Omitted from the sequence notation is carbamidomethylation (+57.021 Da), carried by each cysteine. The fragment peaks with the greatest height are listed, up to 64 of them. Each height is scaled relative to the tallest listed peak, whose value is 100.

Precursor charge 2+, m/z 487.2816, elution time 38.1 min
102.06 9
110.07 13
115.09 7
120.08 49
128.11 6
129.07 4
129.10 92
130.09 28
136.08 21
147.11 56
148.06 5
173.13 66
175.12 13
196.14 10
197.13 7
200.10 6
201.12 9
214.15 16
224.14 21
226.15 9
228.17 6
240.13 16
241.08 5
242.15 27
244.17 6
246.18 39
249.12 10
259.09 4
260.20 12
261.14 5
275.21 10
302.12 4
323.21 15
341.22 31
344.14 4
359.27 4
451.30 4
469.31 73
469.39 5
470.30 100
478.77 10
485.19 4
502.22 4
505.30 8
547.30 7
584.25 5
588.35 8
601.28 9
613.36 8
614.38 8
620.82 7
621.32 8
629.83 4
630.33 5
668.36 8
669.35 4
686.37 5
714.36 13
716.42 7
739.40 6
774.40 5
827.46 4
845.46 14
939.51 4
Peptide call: KEEDVIIK
P(correct): 99%
Formula: C43H76N10O15 | Monoisotopic mass: 972.5492 Da | Matched intensity: 29% | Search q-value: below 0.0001 | Protein: Solute carrier family 22 (organic cation transporter), member 26 (Slc22a26, Q91WJ2) | Residues: 541-548
Fragment assignments:
147.11 y1
260.20 y2
716.42 y6
845.46 y7
502.22 b4
601.28 b5
714.36 b6
827.46 b7
129.10 y1-H2O
130.09 y1-NH3
240.13 b2-H2O
485.19 b4-NH3
584.25 b5-NH3
686.37 a6
478.77 parent-NH3 2+
102.06 Imm-E

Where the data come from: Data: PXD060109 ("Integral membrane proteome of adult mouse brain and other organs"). Species: Mus musculus. The sample: genotype: wild type; material: kidney; extract: integral membrane fraction (carbonate-extracted); time: adult. Digestion: trypsin.